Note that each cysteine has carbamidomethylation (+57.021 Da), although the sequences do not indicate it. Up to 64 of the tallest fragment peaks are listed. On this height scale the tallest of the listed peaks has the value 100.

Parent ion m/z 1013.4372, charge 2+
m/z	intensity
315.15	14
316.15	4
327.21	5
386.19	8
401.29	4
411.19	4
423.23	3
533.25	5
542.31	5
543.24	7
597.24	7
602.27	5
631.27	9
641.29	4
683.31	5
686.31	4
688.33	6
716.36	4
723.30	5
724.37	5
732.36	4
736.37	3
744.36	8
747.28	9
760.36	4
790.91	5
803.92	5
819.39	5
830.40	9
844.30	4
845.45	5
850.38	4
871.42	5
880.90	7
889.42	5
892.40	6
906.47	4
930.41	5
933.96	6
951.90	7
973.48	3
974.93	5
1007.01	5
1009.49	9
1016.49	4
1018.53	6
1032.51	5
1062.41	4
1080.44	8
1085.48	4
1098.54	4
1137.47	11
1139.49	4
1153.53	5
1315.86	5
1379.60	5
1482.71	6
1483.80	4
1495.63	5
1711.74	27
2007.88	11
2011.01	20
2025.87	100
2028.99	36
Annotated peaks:
1080.44	y8
1137.47	y9
1379.60	y11
1711.74	y14
315.15	b3
386.19	b4
533.25	b5
889.42	b8
871.42	b8-H2O
Proposed peptide: GWAAFNLEGYDESYEFK
Conf.: 90%
Modifications: none
Chemical formula: C95H124N20O30
Monoisotopic mass: 2024.8792 Da
Intensity explained: 17%
Bonds covered: 6 of 16
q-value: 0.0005
Residues whose order the peaks leave open: G1-A3, L7-E8, Y10-K17

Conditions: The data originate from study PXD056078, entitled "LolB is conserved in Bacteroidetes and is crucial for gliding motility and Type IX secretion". Derived from Flavobacterium johnsoniae. The peptides result from digestion with trypsin. MS/MS acquired on timsTOF Pro.